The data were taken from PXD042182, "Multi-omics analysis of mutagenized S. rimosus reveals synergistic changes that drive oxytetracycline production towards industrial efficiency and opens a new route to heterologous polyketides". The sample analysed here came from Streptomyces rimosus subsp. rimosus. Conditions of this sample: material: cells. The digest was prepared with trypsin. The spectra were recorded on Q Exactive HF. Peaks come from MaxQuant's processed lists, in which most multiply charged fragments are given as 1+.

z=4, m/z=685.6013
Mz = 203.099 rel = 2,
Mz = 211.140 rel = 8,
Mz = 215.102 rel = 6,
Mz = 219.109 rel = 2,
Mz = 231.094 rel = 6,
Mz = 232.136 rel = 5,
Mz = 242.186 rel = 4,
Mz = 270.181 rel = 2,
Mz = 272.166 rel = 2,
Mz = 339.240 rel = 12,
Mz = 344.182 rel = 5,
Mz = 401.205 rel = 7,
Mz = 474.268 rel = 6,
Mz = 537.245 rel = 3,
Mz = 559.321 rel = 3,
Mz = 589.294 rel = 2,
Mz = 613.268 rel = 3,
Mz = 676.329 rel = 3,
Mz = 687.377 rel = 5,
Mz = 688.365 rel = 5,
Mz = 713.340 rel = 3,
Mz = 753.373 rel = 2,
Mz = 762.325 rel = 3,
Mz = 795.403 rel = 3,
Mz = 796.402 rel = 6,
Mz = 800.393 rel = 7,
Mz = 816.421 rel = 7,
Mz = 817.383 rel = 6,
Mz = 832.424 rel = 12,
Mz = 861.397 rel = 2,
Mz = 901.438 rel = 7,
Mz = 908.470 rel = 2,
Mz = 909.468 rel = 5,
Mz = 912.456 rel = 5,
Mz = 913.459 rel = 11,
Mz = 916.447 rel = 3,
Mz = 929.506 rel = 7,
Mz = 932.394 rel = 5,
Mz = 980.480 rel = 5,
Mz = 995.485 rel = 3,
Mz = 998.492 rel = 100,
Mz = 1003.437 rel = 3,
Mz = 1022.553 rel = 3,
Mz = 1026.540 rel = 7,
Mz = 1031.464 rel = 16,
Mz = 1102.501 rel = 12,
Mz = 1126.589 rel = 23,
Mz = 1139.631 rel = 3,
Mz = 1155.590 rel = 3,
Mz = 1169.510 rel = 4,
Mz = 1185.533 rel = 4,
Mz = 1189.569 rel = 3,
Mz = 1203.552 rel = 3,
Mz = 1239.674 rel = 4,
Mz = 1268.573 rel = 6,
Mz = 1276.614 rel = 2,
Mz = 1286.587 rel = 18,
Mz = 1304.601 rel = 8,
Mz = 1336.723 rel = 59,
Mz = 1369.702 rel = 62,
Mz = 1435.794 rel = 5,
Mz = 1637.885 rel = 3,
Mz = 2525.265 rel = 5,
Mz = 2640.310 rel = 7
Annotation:
ion	m/z
y10	998.492
y13	1336.723
y11	1126.589
b12-18	1286.587
b9	1031.464
b10	1102.501
int. PLK	339.240
b12	1304.601
y8	800.393
y25	2640.310
y9	901.438
int. ITDA	401.205
y4	474.268
b2	215.102
y10-18	980.480
y24	2525.265
y14	1435.794
b11-18	1185.533
y12	1239.674
int. LK	242.186
b8	916.447
y16	1637.885
b11	1203.552
y5	589.294
Interpretation: VDESDRITDATTVPLKPTGGPDLEGR
Confidence in the match: 99%
Mods: none; Chemical formula: C115H191N33O44; Calculated monoisotopic mass: 2738.3723 Da; Precursor mass error: +1.4 ppm; Share of listed intensity explained: 58%; From protein: glycogen phosphorylase (malP, A0ABY3YXX4); Location: 827-852; Protein's organism: Streptomyces rimosus; Residues the ladder does not order: E3-T8, G19-P21, L23-R26